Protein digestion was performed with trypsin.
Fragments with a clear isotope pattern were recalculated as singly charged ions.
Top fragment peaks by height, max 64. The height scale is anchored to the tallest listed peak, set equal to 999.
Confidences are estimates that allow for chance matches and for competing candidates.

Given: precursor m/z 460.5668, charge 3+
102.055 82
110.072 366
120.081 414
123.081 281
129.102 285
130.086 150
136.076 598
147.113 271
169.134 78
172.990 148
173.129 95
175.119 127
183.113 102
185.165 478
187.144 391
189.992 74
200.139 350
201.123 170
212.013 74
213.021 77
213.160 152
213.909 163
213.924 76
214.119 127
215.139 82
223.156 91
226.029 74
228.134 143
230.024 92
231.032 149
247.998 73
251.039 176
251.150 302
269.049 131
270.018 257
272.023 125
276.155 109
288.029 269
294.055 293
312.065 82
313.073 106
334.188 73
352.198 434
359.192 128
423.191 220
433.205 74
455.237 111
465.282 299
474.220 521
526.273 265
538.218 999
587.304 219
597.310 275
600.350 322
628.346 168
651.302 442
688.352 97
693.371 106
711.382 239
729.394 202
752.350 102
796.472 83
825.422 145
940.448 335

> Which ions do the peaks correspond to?
y1 +K 147.113
y2 +E 276.155
y3 +M[+15.9949] 423.191
y4 +N[+0.9840] 538.218
y5 +L 651.302
y6 +T 752.350
b2 +TL 215.139
b3 +H 352.198
b4 +L 465.282
b5 +Y 628.346
b6 +T 729.394
y1-H2O 129.102
y1-NH3 130.086
y3-CH4SO 359.192
y4-CH4SO 474.220
y5-CH4SO 587.304
y6-CH4SO 688.352
b3-H2O 334.188
b6-H2O 711.382
a2 187.144
a5 600.350
immonium E 102.055
immonium H 110.072
immonium Y 136.076

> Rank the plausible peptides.
TLHLYTLN[+0.9840]M[+15.9949]EK
Probability correct: 0.99

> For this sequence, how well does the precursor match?
m/z (calc) = 460.5674; error = -1.2 ppm.